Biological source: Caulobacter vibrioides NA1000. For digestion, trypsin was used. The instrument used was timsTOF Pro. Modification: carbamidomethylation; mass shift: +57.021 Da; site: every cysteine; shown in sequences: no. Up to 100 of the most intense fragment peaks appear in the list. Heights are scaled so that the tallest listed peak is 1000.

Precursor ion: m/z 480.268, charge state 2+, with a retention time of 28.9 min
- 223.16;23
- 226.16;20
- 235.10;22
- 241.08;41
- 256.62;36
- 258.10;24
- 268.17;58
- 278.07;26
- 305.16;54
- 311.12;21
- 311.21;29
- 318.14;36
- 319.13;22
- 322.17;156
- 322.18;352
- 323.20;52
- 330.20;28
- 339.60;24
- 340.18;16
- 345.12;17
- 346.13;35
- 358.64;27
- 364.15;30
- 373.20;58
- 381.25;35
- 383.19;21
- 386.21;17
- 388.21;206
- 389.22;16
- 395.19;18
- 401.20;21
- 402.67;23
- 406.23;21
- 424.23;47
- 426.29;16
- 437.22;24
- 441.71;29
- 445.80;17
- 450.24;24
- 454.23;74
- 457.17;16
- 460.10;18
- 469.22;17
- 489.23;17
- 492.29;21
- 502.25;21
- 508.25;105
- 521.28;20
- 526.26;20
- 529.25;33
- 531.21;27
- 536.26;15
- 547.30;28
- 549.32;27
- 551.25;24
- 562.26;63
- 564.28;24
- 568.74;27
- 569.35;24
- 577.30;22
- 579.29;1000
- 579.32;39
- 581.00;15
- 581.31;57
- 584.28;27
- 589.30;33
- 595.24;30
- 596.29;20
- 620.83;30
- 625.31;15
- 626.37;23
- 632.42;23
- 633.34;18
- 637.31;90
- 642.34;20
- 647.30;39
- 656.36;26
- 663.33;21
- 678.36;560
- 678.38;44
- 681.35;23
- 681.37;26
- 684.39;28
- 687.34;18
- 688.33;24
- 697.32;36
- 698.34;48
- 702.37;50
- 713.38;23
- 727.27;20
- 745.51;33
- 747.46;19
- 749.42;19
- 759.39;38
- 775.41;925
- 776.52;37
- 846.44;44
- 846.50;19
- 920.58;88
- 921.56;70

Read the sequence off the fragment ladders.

The precursor has m/z 480.268 and charge 2+, which gives a neutral mass of 958.521 Da.

y series read C-terminus first; origin at water plus a proton (19.018):
y2 322.18: +303.16 = a mass that would fit F + R
y3 437.22: +115.04 = D
y4 508.25: +71.03 = A
y5 579.29: +71.04 = A
y6 678.36: +99.07 = V
y7 775.41: +97.05 = P
y8 846.44: +71.03 = A
Last y -> MH+ (whole peptide): 113.09 = L/I

From these steps alone: LAPVAAD<gap 303.16>. Each L may be isoleucine.

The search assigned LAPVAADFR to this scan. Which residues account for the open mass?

303.16 = FR (calculated 303.170)
Calculated mass 958.524 Da; observed 958.521 Da.

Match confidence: confident
Assigned peaks: y5 = 579.29 | y7 = 775.41 | y6 = 678.36 | y2 = 322.18 | y7++ = 388.21 | y4 = 508.25 | internal PVAAD = 454.23 | y5-NH3 = 562.26 | internal APV = 268.17 | y2-NH3 = 305.16 | y8 = 846.44 | b4 = 381.25 | y3 = 437.22